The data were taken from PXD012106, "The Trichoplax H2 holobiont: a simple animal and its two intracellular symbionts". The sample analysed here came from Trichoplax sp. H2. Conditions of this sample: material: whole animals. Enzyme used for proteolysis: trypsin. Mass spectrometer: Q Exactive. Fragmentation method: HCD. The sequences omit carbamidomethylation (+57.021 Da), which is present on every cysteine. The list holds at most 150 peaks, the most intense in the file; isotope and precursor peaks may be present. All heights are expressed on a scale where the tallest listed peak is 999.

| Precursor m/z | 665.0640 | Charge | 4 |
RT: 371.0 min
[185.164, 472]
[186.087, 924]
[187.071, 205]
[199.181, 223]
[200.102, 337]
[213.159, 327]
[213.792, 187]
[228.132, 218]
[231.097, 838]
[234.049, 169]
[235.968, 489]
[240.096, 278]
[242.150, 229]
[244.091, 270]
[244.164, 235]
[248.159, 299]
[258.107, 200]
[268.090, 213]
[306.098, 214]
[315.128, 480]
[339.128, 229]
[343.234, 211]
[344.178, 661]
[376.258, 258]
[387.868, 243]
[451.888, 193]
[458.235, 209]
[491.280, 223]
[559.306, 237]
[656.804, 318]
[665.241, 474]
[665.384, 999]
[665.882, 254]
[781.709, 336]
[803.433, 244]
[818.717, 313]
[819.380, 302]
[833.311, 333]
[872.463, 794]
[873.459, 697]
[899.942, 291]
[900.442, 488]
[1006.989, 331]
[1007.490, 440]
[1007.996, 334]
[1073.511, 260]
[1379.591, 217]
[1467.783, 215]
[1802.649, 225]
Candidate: NAEGAAMDVAEEKHLQEDIDDKTK 0.90
Mods: none
Intensity explained: 32%
Bond coverage: 7 of 23
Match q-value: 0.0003
Protein: Pinin (TRIADDRAFT_59793, B3S6G1)
Annotated peaks:
b2: 186.087
int(GAA): 200.102
int(AEG-H2O): 240.096
y2: 248.159
int(AEG): 258.107
b3: 315.128
y3: 376.258
y4: 491.280
y21^3: 781.709
y15^2: 899.942
y15^2 M+1: 900.442
y17^2: 1006.989
y17^2 M+1: 1007.490
y17^2 M+2: 1007.996
y9-H2O: 1073.511